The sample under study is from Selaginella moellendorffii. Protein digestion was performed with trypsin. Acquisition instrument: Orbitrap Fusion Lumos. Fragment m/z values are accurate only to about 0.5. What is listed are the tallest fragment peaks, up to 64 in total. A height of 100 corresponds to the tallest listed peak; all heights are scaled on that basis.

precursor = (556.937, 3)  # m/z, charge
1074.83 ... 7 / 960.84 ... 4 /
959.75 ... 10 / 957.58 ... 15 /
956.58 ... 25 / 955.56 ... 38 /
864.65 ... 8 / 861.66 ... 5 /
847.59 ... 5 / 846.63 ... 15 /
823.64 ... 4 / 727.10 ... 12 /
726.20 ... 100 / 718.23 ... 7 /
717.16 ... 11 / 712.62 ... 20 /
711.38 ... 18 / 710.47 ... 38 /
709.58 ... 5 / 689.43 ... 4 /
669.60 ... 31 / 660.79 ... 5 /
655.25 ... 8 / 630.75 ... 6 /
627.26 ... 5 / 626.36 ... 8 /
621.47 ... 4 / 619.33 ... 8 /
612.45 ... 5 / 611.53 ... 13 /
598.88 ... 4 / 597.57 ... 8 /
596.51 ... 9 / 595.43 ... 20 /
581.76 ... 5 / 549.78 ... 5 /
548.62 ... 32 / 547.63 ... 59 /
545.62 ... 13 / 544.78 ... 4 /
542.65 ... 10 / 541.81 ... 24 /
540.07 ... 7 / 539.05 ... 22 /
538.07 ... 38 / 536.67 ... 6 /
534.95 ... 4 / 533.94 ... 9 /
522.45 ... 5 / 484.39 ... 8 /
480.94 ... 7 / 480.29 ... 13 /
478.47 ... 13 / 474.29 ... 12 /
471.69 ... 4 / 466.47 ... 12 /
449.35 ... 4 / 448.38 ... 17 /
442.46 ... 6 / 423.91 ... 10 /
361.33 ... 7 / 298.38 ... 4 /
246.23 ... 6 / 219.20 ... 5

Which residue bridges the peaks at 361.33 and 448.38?
The spacing comes out at 87.05. That corresponds to serine (S), residue mass 87.03.

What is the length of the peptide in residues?
Peptide length = 14 residues.

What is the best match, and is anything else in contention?
1. AFINREDIDFSDAR 99%

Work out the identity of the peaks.
| m/z | ion |
|---|---|
| 726.20 | y12++ |
| 538.07 | b9++ |
| 710.47 | y6+ |
| 669.60 | y11++ |
| 712.62 | b12++ |
| 595.43 | y5+ |
| 711.38 | y6+ isotope |
| 448.38 | y4+ |
| 846.63 | b7+ |
| 611.53 | b10++ |
| 480.29 | b8++ |
| 717.16 | y12-H2O++ |
| 423.91 | b7++ |
| 959.75 | b8+ |
| 596.51 | y5+ isotope |
| 1074.83 | b9+ |
| 361.33 | y3+ |
| 246.23 | y2+ |
| 219.20 | b2+ |
| 847.59 | b7+ isotope |
| 298.38 | y5++ |
| 960.84 | b8+ isotope |
| 823.64 | y7+ |
| 449.35 | y4+ isotope |

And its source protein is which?
PITH domain-containing protein (SELMODRAFT_182757, D8SUD4), residues 98 to 111; it is shared, with other genes numbering 1.

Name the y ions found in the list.
y2, y3, y4, y5, y6, y7, y11 and y12.